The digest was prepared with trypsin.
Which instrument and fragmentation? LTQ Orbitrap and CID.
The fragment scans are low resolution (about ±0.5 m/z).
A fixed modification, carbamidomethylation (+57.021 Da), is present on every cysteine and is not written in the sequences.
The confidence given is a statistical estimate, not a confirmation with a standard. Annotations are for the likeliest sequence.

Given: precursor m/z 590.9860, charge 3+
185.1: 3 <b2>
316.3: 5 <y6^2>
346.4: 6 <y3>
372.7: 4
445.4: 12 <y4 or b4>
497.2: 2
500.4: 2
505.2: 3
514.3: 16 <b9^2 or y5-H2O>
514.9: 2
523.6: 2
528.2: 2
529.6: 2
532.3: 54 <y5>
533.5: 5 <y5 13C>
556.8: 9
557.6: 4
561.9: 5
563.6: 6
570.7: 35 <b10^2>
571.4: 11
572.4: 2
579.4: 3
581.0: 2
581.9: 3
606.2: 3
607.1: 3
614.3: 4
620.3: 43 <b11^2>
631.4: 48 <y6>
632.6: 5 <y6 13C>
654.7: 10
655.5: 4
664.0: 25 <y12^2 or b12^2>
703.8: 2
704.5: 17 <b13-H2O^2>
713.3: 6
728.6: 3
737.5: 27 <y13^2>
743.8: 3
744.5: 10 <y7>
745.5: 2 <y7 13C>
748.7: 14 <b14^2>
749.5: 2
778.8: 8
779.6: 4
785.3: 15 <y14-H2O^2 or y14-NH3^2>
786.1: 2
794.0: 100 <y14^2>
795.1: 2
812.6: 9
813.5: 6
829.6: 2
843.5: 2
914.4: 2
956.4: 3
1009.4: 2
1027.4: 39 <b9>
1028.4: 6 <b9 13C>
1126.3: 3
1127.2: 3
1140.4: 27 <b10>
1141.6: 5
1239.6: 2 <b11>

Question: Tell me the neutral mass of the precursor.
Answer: The neutral mass is 1769.936 Da, from (m/z − 1.00728) × 3.

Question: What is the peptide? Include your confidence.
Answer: AILFNHDSEIVSVAQK, secure, 99%

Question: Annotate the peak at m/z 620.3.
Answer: Ion b11^2 is the peak at m/z 620.3: the first 11 residues (AILFNHDSEIV), charge 2+.

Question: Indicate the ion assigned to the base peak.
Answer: The peak at m/z 794.0 is y14^2: the last 14 residues (LFNHDSEIVSVAQK), charge 2+.

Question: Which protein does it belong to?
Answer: Glycerol kinase (glpK_1, A0A1F2PKB5, Acetobacterium wieringae), residues 17 to 32 (shared; other genes: 1).